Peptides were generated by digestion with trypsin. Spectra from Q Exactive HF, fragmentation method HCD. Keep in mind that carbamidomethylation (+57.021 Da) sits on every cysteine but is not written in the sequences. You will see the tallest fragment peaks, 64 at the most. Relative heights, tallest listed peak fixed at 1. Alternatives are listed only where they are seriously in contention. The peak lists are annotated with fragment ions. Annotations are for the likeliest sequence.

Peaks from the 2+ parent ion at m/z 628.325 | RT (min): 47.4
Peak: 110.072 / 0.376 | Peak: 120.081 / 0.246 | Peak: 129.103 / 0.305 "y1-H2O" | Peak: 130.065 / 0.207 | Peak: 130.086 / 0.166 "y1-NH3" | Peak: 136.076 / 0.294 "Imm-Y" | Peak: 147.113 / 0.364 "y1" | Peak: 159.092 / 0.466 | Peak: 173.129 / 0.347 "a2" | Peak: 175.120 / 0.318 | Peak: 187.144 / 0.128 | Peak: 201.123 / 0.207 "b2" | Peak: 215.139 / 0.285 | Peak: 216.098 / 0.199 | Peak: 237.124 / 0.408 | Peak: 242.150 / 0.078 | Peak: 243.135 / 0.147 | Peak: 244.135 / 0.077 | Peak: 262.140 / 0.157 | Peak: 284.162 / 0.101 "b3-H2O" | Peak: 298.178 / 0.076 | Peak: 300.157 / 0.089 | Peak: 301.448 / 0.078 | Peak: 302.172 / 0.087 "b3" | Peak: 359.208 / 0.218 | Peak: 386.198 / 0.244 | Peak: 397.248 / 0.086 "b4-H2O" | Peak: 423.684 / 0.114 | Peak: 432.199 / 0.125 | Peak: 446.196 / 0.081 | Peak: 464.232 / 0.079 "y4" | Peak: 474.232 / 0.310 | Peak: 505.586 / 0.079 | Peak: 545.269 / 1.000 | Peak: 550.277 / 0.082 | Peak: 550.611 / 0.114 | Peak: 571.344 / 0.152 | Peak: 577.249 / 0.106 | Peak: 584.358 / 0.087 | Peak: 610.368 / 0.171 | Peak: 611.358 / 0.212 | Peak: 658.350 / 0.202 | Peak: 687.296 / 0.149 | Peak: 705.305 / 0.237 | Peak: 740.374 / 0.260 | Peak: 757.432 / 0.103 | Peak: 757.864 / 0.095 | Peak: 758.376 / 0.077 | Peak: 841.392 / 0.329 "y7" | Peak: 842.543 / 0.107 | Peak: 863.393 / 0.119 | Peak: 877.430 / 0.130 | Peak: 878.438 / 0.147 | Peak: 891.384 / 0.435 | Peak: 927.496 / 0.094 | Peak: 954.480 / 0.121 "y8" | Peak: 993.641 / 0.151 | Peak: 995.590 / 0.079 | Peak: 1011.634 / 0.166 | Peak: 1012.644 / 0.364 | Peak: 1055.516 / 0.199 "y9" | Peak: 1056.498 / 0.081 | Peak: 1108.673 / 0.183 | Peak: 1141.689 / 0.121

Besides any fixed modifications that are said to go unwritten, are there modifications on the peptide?
No.

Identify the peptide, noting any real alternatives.
SLTIYDVTSEK [near certain, 99%]